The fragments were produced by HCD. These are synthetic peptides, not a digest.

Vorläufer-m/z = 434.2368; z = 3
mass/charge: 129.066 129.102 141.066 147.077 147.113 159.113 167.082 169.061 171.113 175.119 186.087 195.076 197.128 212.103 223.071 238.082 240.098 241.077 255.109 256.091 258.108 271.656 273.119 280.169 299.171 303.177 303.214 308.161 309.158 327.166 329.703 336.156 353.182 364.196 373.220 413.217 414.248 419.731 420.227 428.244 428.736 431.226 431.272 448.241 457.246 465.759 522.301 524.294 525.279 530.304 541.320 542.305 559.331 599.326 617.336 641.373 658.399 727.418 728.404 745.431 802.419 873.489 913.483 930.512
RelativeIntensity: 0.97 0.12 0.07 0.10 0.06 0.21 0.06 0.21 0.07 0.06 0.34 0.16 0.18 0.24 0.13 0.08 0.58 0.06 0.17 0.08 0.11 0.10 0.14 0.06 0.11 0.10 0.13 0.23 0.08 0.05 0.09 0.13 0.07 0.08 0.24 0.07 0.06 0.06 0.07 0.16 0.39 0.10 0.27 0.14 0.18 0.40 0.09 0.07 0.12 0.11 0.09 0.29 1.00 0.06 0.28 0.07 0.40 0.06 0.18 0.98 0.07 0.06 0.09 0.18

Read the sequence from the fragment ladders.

With m/z 434.2368 and charge 3+, the precursor has a neutral mass of 1299.689 Da.

Here is the y series, read from the C-terminus and starting from water plus a proton (19.018):
y1 147.113: +128.095 = K
y2 303.214: +156.101 = R
y3 431.272: +128.058 = Q
y4 559.331: +128.059 = Q
y5 658.399: +99.068 = V
y6 745.431: +87.032 = S
y7 873.489: +128.058 = Q
y8 930.512: +57.023 = G
MH+ minus the last y ion: 370.18 = a gap, left open

Putting the steps together: [370.18]GQSVQQRK. This is not a full sequence.

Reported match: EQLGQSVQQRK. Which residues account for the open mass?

Gap 370.18 -> EQL (370.185)
Whole peptide: calculated 1299.690 Da, measured 1299.689.

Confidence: 99%
Annotated peaks: y1-H2O (129.102); y1 (147.113); int LG (171.113); int GQ (186.087); b2-H2O (240.098); int GQS-H2O (255.109); b2 (258.108); y4-NH3++ (271.656); int GQS (273.119); y4++ (280.169); int QLG (299.171); y2 (303.214); y5++ (329.703); b3-H2O (353.182); y6++ (373.220); y3-NH3 (414.248); y7-H2O++ (428.244); y7-NH3++ (428.736); y3 (431.272); y8-NH3++ (457.246); y8++ (465.759); y9++ (522.301); y4-H2O (541.320); y4-NH3 (542.305); y4 (559.331); y5-NH3 (641.373); y5 (658.399); y6-H2O (727.418); y6-NH3 (728.404); y6 (745.431); y7 (873.489); y8-NH3 (913.483); y8 (930.512)